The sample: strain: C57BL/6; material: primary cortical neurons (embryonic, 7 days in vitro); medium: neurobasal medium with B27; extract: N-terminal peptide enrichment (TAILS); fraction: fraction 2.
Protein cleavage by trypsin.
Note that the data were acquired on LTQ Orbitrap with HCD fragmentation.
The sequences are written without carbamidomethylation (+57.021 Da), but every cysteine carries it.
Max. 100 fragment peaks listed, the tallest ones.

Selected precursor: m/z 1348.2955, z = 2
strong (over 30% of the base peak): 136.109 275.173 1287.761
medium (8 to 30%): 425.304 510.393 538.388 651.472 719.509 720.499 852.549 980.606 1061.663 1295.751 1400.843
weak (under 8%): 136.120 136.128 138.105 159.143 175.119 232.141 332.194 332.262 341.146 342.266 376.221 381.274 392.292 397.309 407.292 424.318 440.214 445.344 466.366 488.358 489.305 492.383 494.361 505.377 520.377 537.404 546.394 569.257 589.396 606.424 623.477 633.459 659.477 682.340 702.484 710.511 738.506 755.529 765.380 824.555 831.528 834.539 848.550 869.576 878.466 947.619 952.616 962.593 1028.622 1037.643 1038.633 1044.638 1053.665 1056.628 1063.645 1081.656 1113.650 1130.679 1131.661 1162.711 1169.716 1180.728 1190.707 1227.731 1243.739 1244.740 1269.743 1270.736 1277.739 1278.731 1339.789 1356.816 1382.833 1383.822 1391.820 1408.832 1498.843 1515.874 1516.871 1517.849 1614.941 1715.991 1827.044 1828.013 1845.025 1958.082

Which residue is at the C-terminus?
R, arginine.

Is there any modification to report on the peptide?
Yes, the peptide has a deuterated dimethyl label on the N-terminus, a deuterated dimethyl label on K2 and a deuterated dimethyl label on K21.

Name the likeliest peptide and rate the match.
(+32.06)-MK(+32.06)TILSNQTVDIPENVEITLK(+32.06)GR (very likely)

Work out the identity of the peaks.
a(1) 136.109 | y(1) 175.119 | y(2) 232.141 | int(PEN) 341.146 | y(3) 392.292 | a(3) 397.309 | b(3)-H2O 407.292 | b(3) 425.304 | int(PENV) 440.214 | y(4) 505.377 | a(4) 510.393 | b(4)-H2O 520.377 | b(4) 538.388 | int(PENVE) 569.257 | y(5)-NH3 589.396 | y(5) 606.424 | a(5) 623.477 | b(5)-H2O 633.459 | b(5) 651.472 | int(PENVEI) 682.340 | y(6)-NH3 702.484 | a(6) 710.511 | y(6) 719.509 | b(6)-H2O 720.499 | b(6) 738.506 | a(7) 824.555 | y(7)-NH3 831.528 | b(7)-H2O 834.539 | y(7) 848.550 | b(7) 852.549 | y(8) 947.619 | a(8) 952.616 | b(8)-H2O 962.593 | b(8) 980.606 | y(9)-NH3 1044.638 | a(9) 1053.665 | y(9) 1061.663 | b(9)-H2O 1063.645 | b(9) 1081.656 | b(10)-H2O 1162.711 | b(10) 1180.728 | y(10) 1190.707 | y(11)-H2O 1269.743 | y(11)-NH3 1270.736 | b(11)-H2O 1277.739 | b(11)-NH3 1278.731 | y(11) 1287.761 | b(11) 1295.751 | precursor-NH3++ 1339.789 | y(12)-H2O 1382.833 | y(12)-NH3 1383.822 | b(12)-NH3 1391.820 | y(12) 1400.843 | b(12) 1408.832 | y(13)-NH3 1498.843 | y(13) 1515.874 | y(13) M+1 1516.871 | y(14) 1614.941 | y(15) 1715.991 | y(17) 1958.082

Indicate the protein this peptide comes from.
Large ribosomal subunit protein uL6 (Rpl9, P51410), residues 1 to 23; the same sequence is also encoded elsewhere (other genes: 1).

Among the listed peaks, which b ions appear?
b3, b4, b5, b6, b7, b8, b9, b10, b11 and b12.

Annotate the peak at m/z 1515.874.
The signal at m/z 1515.874 corresponds to y(13), namely the last 13 residues (DIPENVEITLKGR), charge 1+.